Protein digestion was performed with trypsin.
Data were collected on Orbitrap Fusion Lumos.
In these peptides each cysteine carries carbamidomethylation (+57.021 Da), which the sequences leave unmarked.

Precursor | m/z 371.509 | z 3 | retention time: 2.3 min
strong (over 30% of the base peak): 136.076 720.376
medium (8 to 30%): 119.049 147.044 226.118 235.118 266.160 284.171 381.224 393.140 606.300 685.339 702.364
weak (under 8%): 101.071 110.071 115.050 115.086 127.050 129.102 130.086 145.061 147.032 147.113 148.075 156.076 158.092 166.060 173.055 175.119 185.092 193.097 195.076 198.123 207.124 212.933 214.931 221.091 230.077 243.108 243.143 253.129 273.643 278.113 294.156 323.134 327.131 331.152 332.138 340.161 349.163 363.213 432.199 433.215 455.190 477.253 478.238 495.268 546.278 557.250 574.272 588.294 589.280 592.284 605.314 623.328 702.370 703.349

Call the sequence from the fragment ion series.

Precursor at m/z 371.509 and 3+, hence neutral mass 1111.505 Da.

y series, reading in from the C-terminus, initial value water plus a proton (19.018):
y1 147.113: +128.095 = K
y2 284.171: +137.058 = H
y3 381.224: +97.053 = P
y4 495.268: +114.044 = N
y5 623.328: +128.060 = Q
y6 720.376: +97.048 = P
From the last y ion up to MH+: 392.14 = a stretch that the mass alone does not identify

b ions: N-terminus first, starting mass one proton (1.007):
b2 221.091: +220.084 = a gap consistent with G + Y
b3 278.113: +57.022 = G
b4 393.140: +115.027 = D

Putting the steps together: [220.084 Da]GDPQNPHK. This is not a full sequence.

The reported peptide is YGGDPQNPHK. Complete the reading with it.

220.084: YG, 220.085 by calculation
The whole peptide comes to 1111.505 Da, against 1111.505 measured.

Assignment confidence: 99%
Explained peaks: 101.071 [imm(Q)] | 110.071 [imm(H)] | 115.050 [internal GG] | 129.102 [y1-H2O] | 130.086 [y1-NH3] | 136.076 [imm(Y)] | 145.061 [internal GD-CO] | 147.113 [y1] | 173.055 [internal GD] | 193.097 [a2] | 198.123 [internal PQ-CO] | 207.124 [internal PH-CO] | 221.091 [b2] | 226.118 [internal PQ] | 230.077 [internal GGD] | 235.118 [internal PH] | 243.108 [internal QN] | 266.160 [y2-H2O] | 278.113 [b3] | 284.171 [y2] | 327.131 [internal GGDP] | 340.161 [internal PQN] | 349.163 [internal NPH] | 363.213 [y3-H2O] | 381.224 [y3] | 393.140 [b4] | 455.190 [internal DPQN] | 477.253 [y4-H2O] | 478.238 [y4-NH3] | 495.268 [y4] | 574.272 [internal PQNPH] | 606.300 [y5-NH3] | 623.328 [y5] | 703.349 [y6-NH3] | 720.376 [y6]